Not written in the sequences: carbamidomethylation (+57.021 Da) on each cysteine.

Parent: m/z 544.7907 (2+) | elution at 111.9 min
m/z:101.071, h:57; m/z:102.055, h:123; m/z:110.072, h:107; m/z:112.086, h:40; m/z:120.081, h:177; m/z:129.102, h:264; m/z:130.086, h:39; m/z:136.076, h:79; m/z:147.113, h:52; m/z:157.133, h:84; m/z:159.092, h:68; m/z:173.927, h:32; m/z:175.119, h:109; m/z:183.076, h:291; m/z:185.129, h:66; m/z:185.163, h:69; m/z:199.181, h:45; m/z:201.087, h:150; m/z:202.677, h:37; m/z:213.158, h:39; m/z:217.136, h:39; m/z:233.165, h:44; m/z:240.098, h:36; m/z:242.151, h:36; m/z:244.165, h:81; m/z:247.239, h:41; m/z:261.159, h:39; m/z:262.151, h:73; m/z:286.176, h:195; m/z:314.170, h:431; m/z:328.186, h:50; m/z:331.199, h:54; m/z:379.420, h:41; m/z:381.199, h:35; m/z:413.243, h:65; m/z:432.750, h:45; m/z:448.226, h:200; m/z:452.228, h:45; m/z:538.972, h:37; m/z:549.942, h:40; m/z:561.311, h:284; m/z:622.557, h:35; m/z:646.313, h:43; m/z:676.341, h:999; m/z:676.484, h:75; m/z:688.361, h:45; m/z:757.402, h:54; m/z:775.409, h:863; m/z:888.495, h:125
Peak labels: a_1 102.055, immonium R-NH3 112.086, AL-CO internal 157.133, immonium W 159.092, y_1 175.119, b_2-H2O 183.076, AL internal 185.129, LV-CO internal 185.163, b_2 201.087, LV internal 213.158, y_2 262.151, a_3 286.176, b_3 314.170, LVD internal 328.186, b_4 413.243, y_3 448.226, y_4 561.311, y_5 676.341, y_6-H2O 757.402, y_6 775.409, y_7 888.495
Hits:
- [Acetyl]-SALVDIWSR: secure, 99%
Mods: acetylation on the N-terminus | Formula: C49H77N13O15 | Error: +0.6 ppm | Explained intensity: 72% | Backbone bonds with an ion: 7 of 8 | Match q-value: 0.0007 | Precursor neutral mass: 1087.567 Da | Order taken from the database: S1-A2

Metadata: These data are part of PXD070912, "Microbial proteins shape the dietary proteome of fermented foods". Proteolysis: trypsin. The mass spectrometer used was Orbitrap Exploris 480, with HCD as the fragmentation method.